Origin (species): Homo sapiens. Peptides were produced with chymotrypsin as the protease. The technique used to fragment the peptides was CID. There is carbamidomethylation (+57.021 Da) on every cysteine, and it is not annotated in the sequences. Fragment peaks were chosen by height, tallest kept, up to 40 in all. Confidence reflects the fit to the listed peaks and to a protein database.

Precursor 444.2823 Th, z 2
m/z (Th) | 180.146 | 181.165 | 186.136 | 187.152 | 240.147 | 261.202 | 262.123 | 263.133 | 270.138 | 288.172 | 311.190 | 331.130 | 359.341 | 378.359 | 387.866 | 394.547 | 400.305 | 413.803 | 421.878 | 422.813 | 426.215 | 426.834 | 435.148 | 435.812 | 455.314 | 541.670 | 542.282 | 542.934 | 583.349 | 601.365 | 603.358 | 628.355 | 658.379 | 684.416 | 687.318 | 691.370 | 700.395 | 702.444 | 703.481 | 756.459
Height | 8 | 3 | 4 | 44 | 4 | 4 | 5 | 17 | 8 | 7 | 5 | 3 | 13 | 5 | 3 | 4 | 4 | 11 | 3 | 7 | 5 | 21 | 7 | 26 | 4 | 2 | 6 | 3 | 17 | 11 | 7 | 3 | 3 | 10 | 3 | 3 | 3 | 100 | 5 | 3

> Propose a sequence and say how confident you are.
GKVTLEKL - 98%

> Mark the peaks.
603.358 -> y5; 628.355 -> b6; 684.416 -> y6-H2O; 702.444 -> y6; 756.459 -> b7

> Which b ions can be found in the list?
b6 and b7.

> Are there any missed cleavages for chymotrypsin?
The sequence shows 1: after L5.

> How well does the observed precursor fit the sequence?
Theoretical m/z 444.2817; mass error +1.4 ppm.